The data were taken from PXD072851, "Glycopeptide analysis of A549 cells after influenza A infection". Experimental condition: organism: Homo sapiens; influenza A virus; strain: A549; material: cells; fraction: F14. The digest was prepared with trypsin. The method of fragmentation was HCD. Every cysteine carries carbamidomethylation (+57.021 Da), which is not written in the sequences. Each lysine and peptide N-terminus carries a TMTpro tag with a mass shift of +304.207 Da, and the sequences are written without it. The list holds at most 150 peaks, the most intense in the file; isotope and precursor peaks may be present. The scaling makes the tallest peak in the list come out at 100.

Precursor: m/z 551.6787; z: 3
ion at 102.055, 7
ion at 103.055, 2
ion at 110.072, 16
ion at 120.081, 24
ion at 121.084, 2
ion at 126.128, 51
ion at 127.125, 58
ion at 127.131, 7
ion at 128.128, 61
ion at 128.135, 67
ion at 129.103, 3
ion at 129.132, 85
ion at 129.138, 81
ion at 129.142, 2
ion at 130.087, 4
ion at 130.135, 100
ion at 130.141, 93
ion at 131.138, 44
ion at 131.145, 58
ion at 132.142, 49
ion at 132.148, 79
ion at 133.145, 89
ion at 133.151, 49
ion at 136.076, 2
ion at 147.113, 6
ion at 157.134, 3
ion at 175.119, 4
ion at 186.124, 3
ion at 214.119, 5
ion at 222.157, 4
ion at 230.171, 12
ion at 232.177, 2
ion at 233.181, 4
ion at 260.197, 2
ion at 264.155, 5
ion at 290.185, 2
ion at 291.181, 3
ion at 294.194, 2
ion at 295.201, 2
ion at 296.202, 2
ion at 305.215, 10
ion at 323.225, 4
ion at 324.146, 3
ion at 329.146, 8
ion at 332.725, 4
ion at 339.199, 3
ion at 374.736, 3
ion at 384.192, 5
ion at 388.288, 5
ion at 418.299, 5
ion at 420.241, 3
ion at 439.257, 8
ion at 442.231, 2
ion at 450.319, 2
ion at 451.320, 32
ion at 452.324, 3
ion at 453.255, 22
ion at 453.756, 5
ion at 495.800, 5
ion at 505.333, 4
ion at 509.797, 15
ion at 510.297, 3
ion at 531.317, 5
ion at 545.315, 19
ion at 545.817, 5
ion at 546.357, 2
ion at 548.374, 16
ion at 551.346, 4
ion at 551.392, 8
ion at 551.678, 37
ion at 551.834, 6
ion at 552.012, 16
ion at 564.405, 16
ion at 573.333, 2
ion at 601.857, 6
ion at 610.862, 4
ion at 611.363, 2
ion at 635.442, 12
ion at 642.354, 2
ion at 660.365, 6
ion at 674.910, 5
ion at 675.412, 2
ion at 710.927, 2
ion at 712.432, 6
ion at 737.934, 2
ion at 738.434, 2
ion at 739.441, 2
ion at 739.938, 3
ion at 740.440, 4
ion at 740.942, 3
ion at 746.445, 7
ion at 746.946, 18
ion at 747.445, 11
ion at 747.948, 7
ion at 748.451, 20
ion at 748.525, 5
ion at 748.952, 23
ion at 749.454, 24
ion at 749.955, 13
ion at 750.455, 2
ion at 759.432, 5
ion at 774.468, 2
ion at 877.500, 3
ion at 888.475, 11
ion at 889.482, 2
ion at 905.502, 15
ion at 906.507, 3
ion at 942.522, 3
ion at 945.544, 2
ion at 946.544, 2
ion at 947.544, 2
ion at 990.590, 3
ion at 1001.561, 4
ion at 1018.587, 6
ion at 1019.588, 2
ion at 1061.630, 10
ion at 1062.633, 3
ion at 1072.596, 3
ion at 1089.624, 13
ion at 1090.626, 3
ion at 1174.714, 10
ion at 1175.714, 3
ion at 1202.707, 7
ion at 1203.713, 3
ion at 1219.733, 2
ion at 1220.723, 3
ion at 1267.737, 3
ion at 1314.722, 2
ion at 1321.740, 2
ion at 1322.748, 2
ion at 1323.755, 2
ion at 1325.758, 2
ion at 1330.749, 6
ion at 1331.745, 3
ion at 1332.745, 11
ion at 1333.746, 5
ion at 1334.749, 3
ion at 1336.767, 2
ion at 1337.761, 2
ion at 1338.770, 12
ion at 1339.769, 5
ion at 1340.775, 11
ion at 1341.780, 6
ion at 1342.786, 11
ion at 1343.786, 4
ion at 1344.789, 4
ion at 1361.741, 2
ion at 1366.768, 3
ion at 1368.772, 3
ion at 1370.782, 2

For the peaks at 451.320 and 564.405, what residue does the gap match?
Delta = 113.085; match: leucine or isoleucine (L/I) (residue mass 113.084).

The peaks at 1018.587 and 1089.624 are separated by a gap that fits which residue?
Measured gap 71.037 versus residue mass 71.037: a match to alanine (A).

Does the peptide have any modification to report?
No, none.

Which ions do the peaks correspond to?
m/z 451.32: y1
m/z 564.41: y2
m/z 635.44: y3
m/z 748.53: y4
m/z 339.20: b3^2
m/z 905.50: b5
m/z 453.26: b5^2
m/z 1018.59: b6
m/z 509.80: b6^2
m/z 1089.62: b7
m/z 545.32: b7^2
m/z 1202.71: b8
m/z 601.86: b8^2
m/z 573.33: b2-NH3
m/z 660.37: b3-NH3
m/z 759.43: b4-NH3
m/z 888.48: b5-NH3
m/z 1001.56: b6-NH3
m/z 1072.60: b7-NH3
m/z 990.59: a6
m/z 1061.63: a7
m/z 1174.71: a8
m/z 551.68: precursor^3
m/z 102.06: immonium E
m/z 305.22: whole tag
m/z 126.13: tag reporter
m/z 127.13: tag reporter
m/z 127.13: tag reporter
m/z 128.13: tag reporter
m/z 128.14: tag reporter
m/z 129.13: tag reporter
m/z 129.14: tag reporter
m/z 129.14: tag reporter
m/z 130.14: tag reporter
m/z 130.14: tag reporter
m/z 131.14: tag reporter
m/z 131.15: tag reporter
m/z 132.14: tag reporter
m/z 132.15: tag reporter
m/z 133.15: tag reporter
m/z 133.15: tag reporter
m/z 452.32: y1+i
m/z 453.76: b5^2+i
m/z 510.30: b6^2+i
m/z 545.82: b7^2+i
m/z 552.01: precursor^3+i
m/z 889.48: b5-NH3+i
m/z 906.51: b5+i
m/z 1019.59: b6+i
m/z 1062.63: a7+i
m/z 1090.63: b7+i
m/z 1175.71: a8+i
m/z 1203.71: b8+i

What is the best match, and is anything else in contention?
RESVELALK
Confidence: 99%
Runners-up: none close

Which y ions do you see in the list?
y1, y2, y3 and y4.